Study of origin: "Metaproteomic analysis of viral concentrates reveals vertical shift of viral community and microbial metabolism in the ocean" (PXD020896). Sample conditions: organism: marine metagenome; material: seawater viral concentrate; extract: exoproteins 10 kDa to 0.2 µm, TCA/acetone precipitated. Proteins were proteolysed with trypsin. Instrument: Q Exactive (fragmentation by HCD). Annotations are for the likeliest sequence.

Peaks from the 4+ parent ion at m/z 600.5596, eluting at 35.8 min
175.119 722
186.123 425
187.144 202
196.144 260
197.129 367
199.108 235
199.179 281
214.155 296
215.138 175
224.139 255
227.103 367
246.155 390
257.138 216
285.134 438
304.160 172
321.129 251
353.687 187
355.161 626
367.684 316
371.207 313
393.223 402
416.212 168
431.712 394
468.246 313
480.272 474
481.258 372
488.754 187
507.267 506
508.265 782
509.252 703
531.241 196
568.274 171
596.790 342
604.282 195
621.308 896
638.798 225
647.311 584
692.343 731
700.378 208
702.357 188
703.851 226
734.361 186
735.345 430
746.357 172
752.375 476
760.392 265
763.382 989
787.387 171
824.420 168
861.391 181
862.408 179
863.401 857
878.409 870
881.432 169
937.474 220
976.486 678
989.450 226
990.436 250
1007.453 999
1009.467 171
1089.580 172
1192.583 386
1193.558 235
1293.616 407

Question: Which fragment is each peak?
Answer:
175.119 y1 +R
246.155 y2 +A
393.223 y3 +F
507.267 y4 +N
621.308 y5 +N
692.343 y6 +A
763.382 y7 +A
878.409 y8 +D
1007.453 y9 +E
568.274 y10++ +K
596.790 y11++ +G
1293.616 y12 +T
647.311 y12++
703.851 y13++ +I
760.392 y14++ +L
824.420 y15++ +Q
937.474 y17++ +PE
752.375 b6
604.282 y5-NH3
746.357 y7-NH3
861.391 y8-NH3
989.450 y9-H2O
990.436 y9-NH3
638.798 y12-NH3++
224.139 b2-H2O
371.207 b3-H2O
508.265 b4-H2O
509.252 b4-NH3
734.361 b6-H2O
735.345 b6-NH3
367.684 b6-H2O++
862.408 b7-H2O
863.401 b7-NH3
431.712 b7-H2O++
976.486 b8-NH3
1089.580 b9-NH3
881.432 b16-NH3++
214.155 a2
186.123 GK internal
187.144 IT-CO internal
197.129 IT-H2O internal
199.108 PE-CO internal
215.138 IT internal
227.103 PE internal
257.138 FH-CO internal
285.134 FH internal
355.161 PEQ internal
416.212 TGKE internal
468.246 PEQL internal

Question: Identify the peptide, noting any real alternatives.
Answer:
#1 QLFHPEQLITGKEDAANNFAR - near certain

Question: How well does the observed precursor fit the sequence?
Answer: By calculation the m/z is 600.5580, which means an error of +2.6 ppm.

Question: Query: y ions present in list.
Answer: y1, y2, y3, y4, y5, y6, y7, y8, y9, y10, y11, y12, y13, y14, y15 and y17.